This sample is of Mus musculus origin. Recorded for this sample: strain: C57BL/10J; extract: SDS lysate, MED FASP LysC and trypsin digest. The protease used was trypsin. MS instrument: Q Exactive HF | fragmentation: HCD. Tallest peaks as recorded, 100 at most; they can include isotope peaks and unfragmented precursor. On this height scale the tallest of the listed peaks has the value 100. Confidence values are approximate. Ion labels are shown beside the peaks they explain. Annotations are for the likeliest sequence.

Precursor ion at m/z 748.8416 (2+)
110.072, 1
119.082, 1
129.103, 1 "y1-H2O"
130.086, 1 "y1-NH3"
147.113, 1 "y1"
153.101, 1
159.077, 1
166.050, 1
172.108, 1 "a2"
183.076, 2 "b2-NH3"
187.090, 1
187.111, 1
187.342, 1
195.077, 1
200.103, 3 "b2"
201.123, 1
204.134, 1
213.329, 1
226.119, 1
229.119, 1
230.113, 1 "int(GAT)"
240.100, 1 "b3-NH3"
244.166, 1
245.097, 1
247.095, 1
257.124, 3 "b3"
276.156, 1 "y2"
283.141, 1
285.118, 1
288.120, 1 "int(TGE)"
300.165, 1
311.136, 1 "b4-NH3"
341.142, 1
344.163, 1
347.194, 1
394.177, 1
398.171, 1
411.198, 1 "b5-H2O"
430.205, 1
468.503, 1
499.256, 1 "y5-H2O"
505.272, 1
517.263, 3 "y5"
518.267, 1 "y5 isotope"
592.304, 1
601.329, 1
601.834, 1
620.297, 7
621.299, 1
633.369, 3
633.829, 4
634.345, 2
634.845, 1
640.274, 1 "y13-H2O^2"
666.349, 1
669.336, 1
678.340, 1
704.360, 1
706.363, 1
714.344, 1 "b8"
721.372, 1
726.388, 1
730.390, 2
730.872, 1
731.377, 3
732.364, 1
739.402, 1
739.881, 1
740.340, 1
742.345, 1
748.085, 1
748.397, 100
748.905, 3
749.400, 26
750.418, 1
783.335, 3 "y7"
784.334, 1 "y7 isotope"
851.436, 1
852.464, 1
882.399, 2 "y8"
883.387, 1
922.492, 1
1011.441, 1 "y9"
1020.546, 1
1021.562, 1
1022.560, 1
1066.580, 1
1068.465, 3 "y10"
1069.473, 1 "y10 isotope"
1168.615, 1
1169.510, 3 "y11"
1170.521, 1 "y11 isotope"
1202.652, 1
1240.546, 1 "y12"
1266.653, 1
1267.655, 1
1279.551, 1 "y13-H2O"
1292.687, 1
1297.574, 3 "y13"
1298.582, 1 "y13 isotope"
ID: AQGATGEVYCPSGEK
Assignment confidence: confident
Not ruled out: -
Modifications: none | Monoisotopic mass: 1495.6613 Da | Explained intensity: 17% | Backbone bonds with an ion: 10 of 14 | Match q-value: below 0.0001 | From protein: Probable E3 ubiquitin-protein ligase IRF2BPL (Irf2bpl, Q8K3X4) | Position in protein: 728-742 | Species: Mus musculus | Observed mass: 1495.669 Da